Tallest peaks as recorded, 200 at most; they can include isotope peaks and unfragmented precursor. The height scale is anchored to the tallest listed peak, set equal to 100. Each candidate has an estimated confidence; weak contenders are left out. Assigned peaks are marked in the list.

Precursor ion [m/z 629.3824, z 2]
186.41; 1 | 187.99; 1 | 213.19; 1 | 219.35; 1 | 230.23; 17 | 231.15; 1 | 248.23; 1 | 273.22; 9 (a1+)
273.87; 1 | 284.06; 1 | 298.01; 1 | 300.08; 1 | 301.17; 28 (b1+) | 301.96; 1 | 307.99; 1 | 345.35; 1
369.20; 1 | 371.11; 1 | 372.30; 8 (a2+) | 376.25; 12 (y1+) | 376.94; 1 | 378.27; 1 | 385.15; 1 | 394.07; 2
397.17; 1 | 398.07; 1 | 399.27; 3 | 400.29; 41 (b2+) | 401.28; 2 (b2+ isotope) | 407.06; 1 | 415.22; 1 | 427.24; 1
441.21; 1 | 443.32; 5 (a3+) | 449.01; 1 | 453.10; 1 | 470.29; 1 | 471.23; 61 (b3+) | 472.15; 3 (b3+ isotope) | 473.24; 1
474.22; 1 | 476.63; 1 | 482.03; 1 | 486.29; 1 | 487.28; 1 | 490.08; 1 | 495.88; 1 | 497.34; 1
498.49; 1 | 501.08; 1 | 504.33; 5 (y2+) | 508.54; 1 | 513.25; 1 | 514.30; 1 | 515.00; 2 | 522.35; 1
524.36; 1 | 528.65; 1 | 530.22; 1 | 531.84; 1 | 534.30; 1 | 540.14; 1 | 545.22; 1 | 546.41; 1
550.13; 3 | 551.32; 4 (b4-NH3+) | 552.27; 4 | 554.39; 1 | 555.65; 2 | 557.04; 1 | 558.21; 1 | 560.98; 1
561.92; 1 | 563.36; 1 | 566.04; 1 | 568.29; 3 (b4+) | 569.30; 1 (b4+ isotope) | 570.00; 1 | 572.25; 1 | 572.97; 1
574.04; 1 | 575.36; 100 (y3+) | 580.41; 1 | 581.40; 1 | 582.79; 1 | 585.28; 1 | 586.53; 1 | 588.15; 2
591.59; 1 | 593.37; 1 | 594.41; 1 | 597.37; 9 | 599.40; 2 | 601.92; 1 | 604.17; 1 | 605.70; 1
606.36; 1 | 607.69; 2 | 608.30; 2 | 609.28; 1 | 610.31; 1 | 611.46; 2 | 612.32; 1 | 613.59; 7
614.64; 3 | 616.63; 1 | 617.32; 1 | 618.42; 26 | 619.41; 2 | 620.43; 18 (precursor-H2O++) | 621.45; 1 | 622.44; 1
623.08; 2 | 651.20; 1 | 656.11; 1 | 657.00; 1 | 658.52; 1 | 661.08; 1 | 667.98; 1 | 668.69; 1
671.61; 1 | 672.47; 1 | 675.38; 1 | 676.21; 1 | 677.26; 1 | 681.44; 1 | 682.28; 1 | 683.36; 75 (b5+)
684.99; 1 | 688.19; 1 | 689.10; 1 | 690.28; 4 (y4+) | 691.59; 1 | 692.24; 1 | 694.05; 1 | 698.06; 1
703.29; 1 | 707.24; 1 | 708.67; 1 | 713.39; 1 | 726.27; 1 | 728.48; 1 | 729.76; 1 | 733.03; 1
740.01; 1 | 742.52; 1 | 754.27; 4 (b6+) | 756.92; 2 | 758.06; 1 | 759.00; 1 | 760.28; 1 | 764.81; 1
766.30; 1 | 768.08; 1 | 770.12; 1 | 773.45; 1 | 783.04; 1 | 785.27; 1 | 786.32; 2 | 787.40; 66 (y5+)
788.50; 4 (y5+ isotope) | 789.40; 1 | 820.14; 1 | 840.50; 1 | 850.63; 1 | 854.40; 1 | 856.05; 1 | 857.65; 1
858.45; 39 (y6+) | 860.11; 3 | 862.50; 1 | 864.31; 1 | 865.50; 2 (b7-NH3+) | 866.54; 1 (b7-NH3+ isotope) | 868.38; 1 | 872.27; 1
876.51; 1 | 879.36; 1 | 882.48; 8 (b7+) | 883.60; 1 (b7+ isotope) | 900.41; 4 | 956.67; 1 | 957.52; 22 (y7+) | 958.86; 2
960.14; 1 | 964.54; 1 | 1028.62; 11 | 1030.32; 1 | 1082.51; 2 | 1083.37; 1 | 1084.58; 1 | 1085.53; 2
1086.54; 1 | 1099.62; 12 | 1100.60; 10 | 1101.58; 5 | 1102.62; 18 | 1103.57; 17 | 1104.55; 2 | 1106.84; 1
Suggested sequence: [TMT6plex]-AVAPDAQK[TMT6plex], confident, 99%
Modified residues: a TMT 6/10/11-plex tag on the N-terminus and a TMT 6/10/11-plex tag on K8 | Error: +0.6 ppm | Protein's organism: Paratrimastix pyriformis

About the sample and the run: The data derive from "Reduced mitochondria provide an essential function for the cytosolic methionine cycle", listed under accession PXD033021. Organism(s): Paratrimastix pyriformis. The sample: material: cells; tmt channels: differential centrifugation subcellular fractions (LOPIT). Protease: trypsin. Run on Orbitrap Fusion, fragmented with CID. Fragment masses are of low resolution, good to about 0.5 m/z.